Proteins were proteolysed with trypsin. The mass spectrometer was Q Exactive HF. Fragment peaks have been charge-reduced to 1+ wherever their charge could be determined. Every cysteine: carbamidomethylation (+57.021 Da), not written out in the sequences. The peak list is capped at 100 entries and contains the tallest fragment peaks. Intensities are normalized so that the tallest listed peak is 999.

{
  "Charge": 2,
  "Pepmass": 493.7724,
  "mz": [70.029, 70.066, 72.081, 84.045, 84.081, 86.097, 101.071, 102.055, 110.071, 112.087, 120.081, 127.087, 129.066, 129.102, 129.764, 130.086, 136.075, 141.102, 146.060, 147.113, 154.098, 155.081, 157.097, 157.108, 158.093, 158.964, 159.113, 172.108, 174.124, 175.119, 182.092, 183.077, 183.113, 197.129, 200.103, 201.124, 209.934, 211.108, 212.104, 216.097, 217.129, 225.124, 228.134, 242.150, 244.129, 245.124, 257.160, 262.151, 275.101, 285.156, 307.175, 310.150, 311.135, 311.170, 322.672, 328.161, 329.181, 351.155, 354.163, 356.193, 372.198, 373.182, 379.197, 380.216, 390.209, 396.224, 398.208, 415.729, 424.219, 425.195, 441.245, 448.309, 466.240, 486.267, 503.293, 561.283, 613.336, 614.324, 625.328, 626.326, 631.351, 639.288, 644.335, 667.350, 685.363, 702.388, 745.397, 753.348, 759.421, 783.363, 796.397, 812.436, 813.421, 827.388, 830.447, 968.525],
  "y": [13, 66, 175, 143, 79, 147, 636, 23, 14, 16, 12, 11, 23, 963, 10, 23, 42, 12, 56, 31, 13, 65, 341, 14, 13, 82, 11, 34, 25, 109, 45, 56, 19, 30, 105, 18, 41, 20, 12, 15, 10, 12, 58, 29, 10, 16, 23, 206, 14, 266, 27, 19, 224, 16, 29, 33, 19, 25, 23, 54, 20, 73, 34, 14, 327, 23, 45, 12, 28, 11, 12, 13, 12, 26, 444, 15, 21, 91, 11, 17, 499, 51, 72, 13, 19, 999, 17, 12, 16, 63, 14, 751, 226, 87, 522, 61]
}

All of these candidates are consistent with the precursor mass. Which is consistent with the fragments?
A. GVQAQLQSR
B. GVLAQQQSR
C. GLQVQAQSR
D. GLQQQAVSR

A
Number of matched b and y ions: 11 for A, 7 for B, 4 for C and 4 for D.

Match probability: 99%
Fragment assignments:
- imm. V, 72.081
- imm. Q-NH3, 84.045
- imm. L/I, 86.097
- imm. Q, 101.071
- imm. R-NH3, 112.087
- a2, 129.102
- b2, 157.097
- y1-H2O, 157.108
- y1-NH3, 158.093
- internal QA-CO, 172.108
- y1, 175.119
- internal QA, 200.103
- internal QS, 216.097
- internal VQ, 228.134
- internal QL, 242.150
- y2-NH3, 245.124
- a3, 257.160
- y2, 262.151
- b3, 285.156
- y5-H2O^2, 307.175
- internal LQS-H2O, 311.170
- internal QAQ, 328.161
- internal LQS, 329.181
- b4, 356.193
- y3-H2O, 372.198
- y3-NH3, 373.182
- y3, 390.209
- y7^2, 415.729
- internal QAQL, 441.245
- b5-H2O, 466.240
- y4-NH3, 486.267
- y4, 503.293
- y5-H2O, 613.336
- y5-NH3, 614.324
- y5, 631.351
- y6-NH3, 685.363
- y6, 702.388
- y7-NH3, 813.421
- y7, 830.447